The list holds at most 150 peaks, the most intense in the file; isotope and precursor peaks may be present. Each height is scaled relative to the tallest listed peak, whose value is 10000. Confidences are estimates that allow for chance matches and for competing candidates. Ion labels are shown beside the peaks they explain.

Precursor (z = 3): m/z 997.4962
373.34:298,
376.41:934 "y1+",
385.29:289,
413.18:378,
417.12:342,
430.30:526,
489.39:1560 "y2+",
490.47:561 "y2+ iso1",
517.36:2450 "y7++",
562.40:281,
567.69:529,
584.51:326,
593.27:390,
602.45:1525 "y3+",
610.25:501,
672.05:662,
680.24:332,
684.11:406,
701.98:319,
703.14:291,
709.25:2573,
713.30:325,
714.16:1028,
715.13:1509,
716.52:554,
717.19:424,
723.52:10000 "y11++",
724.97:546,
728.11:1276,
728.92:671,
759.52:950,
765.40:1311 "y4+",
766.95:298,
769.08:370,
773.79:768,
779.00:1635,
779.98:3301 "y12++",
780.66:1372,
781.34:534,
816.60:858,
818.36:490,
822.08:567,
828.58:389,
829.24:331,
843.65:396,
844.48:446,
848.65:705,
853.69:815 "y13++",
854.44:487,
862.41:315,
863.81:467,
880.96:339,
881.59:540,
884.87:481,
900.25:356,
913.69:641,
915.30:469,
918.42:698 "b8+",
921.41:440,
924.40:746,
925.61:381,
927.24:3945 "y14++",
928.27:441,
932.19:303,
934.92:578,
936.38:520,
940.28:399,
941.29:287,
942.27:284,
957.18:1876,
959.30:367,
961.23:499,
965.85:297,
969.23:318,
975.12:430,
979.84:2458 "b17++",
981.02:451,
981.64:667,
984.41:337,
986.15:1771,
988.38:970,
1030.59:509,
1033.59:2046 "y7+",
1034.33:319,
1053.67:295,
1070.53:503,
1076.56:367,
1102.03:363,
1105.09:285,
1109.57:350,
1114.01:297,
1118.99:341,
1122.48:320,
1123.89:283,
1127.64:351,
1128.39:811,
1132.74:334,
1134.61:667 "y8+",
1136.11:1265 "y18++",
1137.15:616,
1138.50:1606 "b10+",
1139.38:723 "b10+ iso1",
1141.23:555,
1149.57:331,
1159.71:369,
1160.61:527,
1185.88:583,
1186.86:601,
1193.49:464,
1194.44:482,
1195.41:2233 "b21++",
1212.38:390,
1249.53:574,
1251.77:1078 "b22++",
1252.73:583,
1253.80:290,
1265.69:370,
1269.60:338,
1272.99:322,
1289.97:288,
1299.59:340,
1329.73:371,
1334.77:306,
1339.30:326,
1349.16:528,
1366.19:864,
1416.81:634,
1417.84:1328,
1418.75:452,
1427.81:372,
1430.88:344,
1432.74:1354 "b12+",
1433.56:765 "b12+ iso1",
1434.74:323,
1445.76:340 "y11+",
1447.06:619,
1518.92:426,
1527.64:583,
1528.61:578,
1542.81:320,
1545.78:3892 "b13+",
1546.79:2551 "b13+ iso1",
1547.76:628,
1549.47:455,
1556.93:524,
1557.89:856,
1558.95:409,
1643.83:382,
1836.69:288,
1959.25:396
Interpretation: ESVEC(cam)DPTGYFFLPVDTPGNYILK(tmt) - very strong
Molecular formula: C135[13C]4H205N28[15N]O42S; Theoretical neutral mass: 2989.4622 Da; Precursor mass error: +1.5 ppm; Explained intensity: 42%; Backbone bonds with an ion: 12 of 23; From protein: Nodal modulator 3 (PAPYR_3891, A0ABQ8UQM5); Organism: Paratrimastix pyriformis; Observed mass: 2989.467 Da; Residues whose order the peaks leave open: E1-D6, P7-T8, G9-Y10, P14-D16, P18-N20

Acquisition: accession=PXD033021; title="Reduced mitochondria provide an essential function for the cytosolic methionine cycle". Organism of origin: Paratrimastix pyriformis. The sample: material: cells; tmt channels: differential centrifugation subcellular fractions (LOPIT). The digesting enzyme was trypsin. Acquisition: CID on Orbitrap Fusion. Low-resolution MS/MS; allow 0.5 m/z on fragment masses.